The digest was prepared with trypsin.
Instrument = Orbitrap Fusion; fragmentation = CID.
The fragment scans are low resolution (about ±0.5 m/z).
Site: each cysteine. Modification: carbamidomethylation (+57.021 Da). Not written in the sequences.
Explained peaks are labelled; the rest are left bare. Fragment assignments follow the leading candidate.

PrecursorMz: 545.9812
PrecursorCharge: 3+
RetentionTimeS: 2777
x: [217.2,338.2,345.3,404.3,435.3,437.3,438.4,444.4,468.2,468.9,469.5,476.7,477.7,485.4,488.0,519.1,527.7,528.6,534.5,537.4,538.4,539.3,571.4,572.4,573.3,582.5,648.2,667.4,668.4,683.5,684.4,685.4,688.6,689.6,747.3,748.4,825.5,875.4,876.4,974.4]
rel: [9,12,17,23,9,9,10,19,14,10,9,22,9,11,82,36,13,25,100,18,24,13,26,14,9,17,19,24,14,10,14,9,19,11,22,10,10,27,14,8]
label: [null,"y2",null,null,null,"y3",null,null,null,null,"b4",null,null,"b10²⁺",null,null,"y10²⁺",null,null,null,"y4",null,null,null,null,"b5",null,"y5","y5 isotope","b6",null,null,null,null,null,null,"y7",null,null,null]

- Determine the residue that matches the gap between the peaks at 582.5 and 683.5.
  Gap: 101.0 | Match: threonine (T) | Residue mass: 101.0

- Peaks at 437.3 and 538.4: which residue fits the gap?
  Difference 101.1, in line with threonine (T) (residue mass 101.0).

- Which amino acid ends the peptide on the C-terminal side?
  That is arginine (R).

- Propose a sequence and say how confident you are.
  1. LKNLLTGAGTETVYR (99%)

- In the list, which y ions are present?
  y2, y3, y4, y5, y7 and y10.

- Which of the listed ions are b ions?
  b4, b5, b6 and b10.

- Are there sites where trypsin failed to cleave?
  After K2; 1 in total.

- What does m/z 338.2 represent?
  Ion: y2. m/z: 338.2. Corresponds to the last 2 residues (YR), charge 1+.